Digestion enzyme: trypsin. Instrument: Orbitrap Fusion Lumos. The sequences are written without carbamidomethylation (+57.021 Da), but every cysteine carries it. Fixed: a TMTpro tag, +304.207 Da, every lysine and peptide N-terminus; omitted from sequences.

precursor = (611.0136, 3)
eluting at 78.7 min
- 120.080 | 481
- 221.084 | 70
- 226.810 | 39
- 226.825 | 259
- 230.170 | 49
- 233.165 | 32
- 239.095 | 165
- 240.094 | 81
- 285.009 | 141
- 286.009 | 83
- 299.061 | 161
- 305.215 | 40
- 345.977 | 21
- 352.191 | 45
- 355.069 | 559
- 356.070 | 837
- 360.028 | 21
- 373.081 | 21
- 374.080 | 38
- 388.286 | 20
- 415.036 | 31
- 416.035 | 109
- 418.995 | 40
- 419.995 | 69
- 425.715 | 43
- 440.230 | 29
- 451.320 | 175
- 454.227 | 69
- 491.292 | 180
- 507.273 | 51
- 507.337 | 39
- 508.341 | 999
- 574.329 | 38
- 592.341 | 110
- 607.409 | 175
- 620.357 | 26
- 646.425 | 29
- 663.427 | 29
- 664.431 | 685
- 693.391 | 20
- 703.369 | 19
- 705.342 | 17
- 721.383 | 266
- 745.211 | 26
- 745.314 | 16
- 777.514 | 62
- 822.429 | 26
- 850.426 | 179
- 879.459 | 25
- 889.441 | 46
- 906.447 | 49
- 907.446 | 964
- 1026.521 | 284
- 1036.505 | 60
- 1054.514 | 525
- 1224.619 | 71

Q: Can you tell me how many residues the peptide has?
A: A total of 11 residues.

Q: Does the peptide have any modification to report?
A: Nope.

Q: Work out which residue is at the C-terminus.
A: K, that is, lysine.

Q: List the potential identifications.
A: WTEEGFIGVGK (prob. 99%)

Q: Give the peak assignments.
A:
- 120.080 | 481 immonium F
- 221.084 | 70 ?
- 226.810 | 39 ?
- 226.825 | 259 ?
- 230.170 | 49 ?
- 233.165 | 32 ?
- 239.095 | 165 ?
- 240.094 | 81 ?
- 285.009 | 141 ?
- 286.009 | 83 ?
- 299.061 | 161 ?
- 305.215 | 40 intact tag
- 345.977 | 21 ?
- 352.191 | 45 ?
- 355.069 | 559 ?
- 356.070 | 837 ?
- 360.028 | 21 ?
- 373.081 | 21 ?
- 374.080 | 38 ?
- 388.286 | 20 ?
- 415.036 | 31 ?
- 416.035 | 109 ?
- 418.995 | 40 ?
- 419.995 | 69 ?
- 425.715 | 43 ?
- 440.230 | 29 ?
- 451.320 | 175 y1
- 454.227 | 69 ?
- 491.292 | 180 b1
- 507.273 | 51 ?
- 507.337 | 39 ?
- 508.341 | 999 y2
- 574.329 | 38 b2-H2O
- 592.341 | 110 b2
- 607.409 | 175 y3
- 620.357 | 26 ?
- 646.425 | 29 ?
- 663.427 | 29 ?
- 664.431 | 685 y4
- 693.391 | 20 a3
- 703.369 | 19 b3-H2O
- 705.342 | 17 ?
- 721.383 | 266 b3
- 745.211 | 26 ?
- 745.314 | 16 ?
- 777.514 | 62 y5
- 822.429 | 26 a4
- 850.426 | 179 b4
- 879.459 | 25 ?
- 889.441 | 46 b5-H2O
- 906.447 | 49 ?
- 907.446 | 964 b5
- 1026.521 | 284 a6
- 1036.505 | 60 b6-H2O
- 1054.514 | 525 b6
- 1224.619 | 71 b8

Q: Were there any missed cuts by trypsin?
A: None were missed.

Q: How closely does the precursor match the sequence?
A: m/z (calc) = 611.0130; error = +0.9 ppm.